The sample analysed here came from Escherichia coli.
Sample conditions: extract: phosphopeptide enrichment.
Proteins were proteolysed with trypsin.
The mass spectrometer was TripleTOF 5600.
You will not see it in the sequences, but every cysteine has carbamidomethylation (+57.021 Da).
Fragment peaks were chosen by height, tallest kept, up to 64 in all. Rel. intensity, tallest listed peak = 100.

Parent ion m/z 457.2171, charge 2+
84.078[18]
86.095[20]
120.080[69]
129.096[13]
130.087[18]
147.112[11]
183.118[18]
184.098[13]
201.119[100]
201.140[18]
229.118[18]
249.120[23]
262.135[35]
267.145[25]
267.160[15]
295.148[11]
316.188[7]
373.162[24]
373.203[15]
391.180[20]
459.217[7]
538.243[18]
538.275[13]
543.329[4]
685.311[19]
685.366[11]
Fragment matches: 147.112: y1+; 262.135: y2+; 391.180: y3+; 538.243: y4+; 685.311: y5+; 229.118: b2+; 130.087: y1-NH3+; 373.162: y3-H2O+; 201.119: a2+; 86.095: L/I immonium; 120.080: F immonium
Proposed peptides: {"DLFFEDK": "99%"}
Mods: none
Molecular formula: C43H60N8O14
Precursor mass error: -3.6 ppm
Intensity explained: 62%
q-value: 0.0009
From protein: D-lactate dehydrogenase (ldhA, P52643)
Protein positions: 265-271
Taxon: Escherichia coli
Observed mass: 912.420 Da